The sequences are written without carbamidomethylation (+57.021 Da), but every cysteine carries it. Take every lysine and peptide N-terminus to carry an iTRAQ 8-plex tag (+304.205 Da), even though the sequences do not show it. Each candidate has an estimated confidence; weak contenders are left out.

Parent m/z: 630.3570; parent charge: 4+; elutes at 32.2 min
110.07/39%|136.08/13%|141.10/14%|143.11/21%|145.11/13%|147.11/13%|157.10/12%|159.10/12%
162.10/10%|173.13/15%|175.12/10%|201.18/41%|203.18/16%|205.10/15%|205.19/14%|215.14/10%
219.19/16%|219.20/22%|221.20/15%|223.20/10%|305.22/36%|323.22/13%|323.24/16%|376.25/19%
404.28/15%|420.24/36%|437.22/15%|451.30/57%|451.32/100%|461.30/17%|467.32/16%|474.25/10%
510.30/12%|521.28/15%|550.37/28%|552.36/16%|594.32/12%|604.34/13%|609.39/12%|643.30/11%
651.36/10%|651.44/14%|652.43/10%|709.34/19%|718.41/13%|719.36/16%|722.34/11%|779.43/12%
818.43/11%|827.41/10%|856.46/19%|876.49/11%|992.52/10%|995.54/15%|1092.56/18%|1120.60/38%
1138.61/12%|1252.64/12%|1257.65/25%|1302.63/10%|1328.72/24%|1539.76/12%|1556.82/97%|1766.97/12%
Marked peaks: {"y1": 451.32, "y3": 651.44, "b1": 420.24, "b2": 521.28, "b8": 1120.60, "b9": 1257.65, "b10": 1328.72, "b12": 1556.82, "b14": 1766.97, "b13-H2O²⁺": 818.43}
Sequences that fit:
#1 N(deam)TLTLGSQHALDPLTTVK: 0.98
Modifications: deamidation on N1 | Chemical formula: C97[13C]14H188N28[15N]2O35 | Mass error: -10.9 ppm | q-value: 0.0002 | Neutral mass: 2517.399 Da | Residues whose order the peaks leave open: L3-Q8, L11-D12, P13-L14, T16-V17

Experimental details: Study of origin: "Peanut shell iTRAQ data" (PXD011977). The biological material was derived from Arachis hypogaea. Experimental condition: run type: fraction series; material: shell; extract: high-pH reversed-phase peptide fraction; itraq channels: mixed treatment conditions. Protease for the digest: trypsin. The data come from TripleTOF 5600.